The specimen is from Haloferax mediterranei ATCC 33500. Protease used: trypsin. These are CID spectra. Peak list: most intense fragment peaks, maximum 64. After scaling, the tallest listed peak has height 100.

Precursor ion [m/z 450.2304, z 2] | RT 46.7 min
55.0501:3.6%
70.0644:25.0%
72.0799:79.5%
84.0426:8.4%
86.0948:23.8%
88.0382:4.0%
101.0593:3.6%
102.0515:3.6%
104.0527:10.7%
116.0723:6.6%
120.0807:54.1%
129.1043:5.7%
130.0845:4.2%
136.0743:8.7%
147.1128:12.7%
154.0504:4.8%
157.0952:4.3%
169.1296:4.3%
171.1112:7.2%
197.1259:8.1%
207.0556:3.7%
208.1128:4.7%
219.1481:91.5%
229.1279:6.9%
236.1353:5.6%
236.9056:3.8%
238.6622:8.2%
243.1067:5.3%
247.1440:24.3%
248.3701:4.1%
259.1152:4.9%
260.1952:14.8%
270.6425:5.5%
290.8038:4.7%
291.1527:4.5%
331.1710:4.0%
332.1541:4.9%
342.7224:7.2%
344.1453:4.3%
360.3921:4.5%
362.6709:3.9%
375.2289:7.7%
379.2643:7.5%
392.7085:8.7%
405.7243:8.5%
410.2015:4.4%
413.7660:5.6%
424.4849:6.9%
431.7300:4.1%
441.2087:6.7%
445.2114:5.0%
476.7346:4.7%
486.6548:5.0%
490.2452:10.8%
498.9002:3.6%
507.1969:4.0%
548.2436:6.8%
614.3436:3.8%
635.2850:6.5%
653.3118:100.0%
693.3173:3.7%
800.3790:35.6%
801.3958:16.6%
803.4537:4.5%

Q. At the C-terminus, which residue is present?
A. K, lysine.

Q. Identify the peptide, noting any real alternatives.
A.
1. VFYDDLK (prob. 99%)

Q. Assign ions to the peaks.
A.
* 72.08 = imm. V
* 86.09 = imm. L/I
* 88.04 = imm. D
* 120.08 = imm. F
* 130.08 = y1-NH3
* 136.07 = imm. Y
* 147.11 = y1
* 219.15 = a2
* 247.14 = b2
* 260.20 = y2
* 344.15 = int. DDL
* 375.23 = y3
* 410.20 = b3
* 490.25 = y4
* 653.31 = y5
* 800.38 = y6

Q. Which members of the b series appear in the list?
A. b2 and b3.

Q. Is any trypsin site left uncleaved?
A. No.

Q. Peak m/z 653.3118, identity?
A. The peak at m/z 653.3118 belongs to y5, i.e. the last 5 residues (YDDLK), charge 1+.